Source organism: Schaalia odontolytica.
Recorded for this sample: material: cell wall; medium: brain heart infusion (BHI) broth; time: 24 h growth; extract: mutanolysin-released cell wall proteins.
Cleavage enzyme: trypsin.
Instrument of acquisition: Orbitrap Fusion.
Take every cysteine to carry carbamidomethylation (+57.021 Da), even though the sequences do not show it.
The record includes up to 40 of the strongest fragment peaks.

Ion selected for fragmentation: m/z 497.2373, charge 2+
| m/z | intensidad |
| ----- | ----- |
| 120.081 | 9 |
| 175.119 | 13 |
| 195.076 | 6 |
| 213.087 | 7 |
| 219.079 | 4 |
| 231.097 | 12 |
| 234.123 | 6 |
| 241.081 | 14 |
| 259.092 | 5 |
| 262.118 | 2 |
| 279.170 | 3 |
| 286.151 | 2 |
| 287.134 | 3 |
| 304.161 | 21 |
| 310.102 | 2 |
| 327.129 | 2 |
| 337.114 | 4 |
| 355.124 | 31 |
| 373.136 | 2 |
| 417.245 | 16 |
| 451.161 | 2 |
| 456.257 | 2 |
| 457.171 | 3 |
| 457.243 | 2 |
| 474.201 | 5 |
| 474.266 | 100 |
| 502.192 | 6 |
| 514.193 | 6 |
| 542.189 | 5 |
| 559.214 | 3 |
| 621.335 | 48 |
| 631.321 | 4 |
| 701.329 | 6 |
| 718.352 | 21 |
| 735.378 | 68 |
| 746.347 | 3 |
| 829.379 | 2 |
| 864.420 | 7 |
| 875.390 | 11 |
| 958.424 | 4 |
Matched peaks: {"y_1 +R": 175.119, "y_2 +E": 304.161, "y_3 +I": 417.245, "y_4 +G": 474.266, "y_5 +F": 621.335, "y_6 +N": 735.378, "y_7 +E": 864.420, "b_2 +EE": 259.092, "b_3 +N": 373.136, "y_2-H2O": 286.151, "y_2-NH3": 287.134, "y_4-H2O": 456.257, "y_4-NH3": 457.243, "y_6-NH3": 718.352, "b_2-H2O": 241.081, "b_3-H2O": 355.124, "b_4-H2O": 502.192, "b_5-H2O": 559.214, "a_2": 231.097, "internal NF-CO": 234.123, "internal NF": 262.118, "Imm-F": 120.081}
Proposed sequence: EENFGIER
P(correct): 99%
Competing matches: none in contention
Theoretical neutral mass: 992.4563 Da
Order not fixed by the main ion series: none